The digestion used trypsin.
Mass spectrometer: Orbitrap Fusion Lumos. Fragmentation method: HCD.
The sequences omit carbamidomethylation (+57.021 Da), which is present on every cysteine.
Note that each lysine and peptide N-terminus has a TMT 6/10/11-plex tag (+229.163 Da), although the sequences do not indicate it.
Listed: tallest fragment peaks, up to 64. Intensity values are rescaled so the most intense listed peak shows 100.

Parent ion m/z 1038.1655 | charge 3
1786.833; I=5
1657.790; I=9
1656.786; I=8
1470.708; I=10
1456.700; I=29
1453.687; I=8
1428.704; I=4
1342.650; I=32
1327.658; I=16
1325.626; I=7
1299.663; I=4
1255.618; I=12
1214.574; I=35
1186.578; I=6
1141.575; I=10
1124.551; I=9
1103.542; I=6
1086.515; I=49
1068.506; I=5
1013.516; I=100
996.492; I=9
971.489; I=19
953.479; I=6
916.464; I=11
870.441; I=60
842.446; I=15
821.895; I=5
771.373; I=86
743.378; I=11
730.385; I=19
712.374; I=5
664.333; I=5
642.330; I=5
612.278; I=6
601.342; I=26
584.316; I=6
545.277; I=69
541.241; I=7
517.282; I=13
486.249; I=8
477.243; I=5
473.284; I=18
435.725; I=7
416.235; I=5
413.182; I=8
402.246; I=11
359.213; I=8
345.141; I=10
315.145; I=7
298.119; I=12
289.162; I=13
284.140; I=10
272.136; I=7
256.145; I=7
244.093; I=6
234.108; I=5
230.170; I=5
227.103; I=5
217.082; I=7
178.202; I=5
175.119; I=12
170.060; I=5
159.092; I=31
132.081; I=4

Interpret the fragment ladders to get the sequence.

For the precursor at m/z 1038.1655 in charge state 3+, the neutral mass is 3111.475 Da.

y ions, from the C-terminus, starting at water plus a proton (19.018):
y1 175.119: +156.101 = R
y2 289.162: +114.043 = N
y3 402.246: +113.084 = L/I
y4 473.284: +71.038 = A
y5 601.342: +128.058 = Q
y6 730.385: +129.043 = E
y7 916.464: +186.079 = W
y8 1013.516: +97.052 = P
y9 1141.575: +128.059 = Q
y10 1255.618: +114.043 = N
y11 1342.650: +87.032 = S
y12 1470.708: +128.058 = Q
y13 1656.786: +186.078 = W
Going from the last y ion to the whole peptide (MH+): 1455.70 = residues not identified by this step

Reading the b ions from the N-terminus, with a proton (1.007) as the start:
b1 359.213: +358.206 = E with the terminal +229.16
b2 416.235: +57.022 = G
b3 545.277: +129.042 = E
b4 642.330: +97.053 = P
b5 771.373: +129.043 = E
b6 870.441: +99.068 = V
b7 971.489: +101.048 = T
b8 1086.515: +115.026 = D
b9 1214.574: +128.059 = Q
b10 1327.658: +113.084 = L/I
b11 1456.700: +129.042 = E

The spectrum is assigned to EGEPEVTDQLEWQSNQPWEQALNR, calculated mass 3111.474 Da. The ladders do not distinguish L from I.

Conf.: 0.99
Assignments: {"159.092": "imm W", "175.119": "y1", "217.082": "int(TD)", "227.103": "int(EP)", "230.170": "whole tag", "244.093": "int(DQ)", "256.145": "int(PW-CO)", "272.136": "y2-NH3", "284.140": "int(PW)", "289.162": "y2", "315.145": "int(WQ)", "345.141": "int(TDQ)", "359.213": "b1", "402.246": "y3", "413.182": "int(PWE)", "416.235": "b2", "473.284": "y4", "517.282": "a3", "541.241": "int(QPWE)", "545.277": "b3", "584.316": "y5-NH3", "601.342": "y5", "612.278": "int(PWEQA)", "642.330": "b4", "712.374": "y6-H2O", "730.385": "y6", "743.378": "a5", "771.373": "b5", "842.446": "a6", "870.441": "b6", "916.464": "y7", "953.479": "b7-H2O", "971.489": "b7", "996.492": "y8-NH3", "1013.516": "y8", "1068.506": "b8-H2O", "1086.515": "b8", "1124.551": "y9-NH3", "1141.575": "y9", "1186.578": "a9", "1214.574": "b9", "1255.618": "y10", "1299.663": "a10", "1325.626": "y11-NH3", "1327.658": "b10", "1342.650": "y11", "1428.704": "a11", "1453.687": "y12-NH3", "1456.700": "b11", "1470.708": "y12", "1656.786": "y13", "1657.790": "y13 M+1"}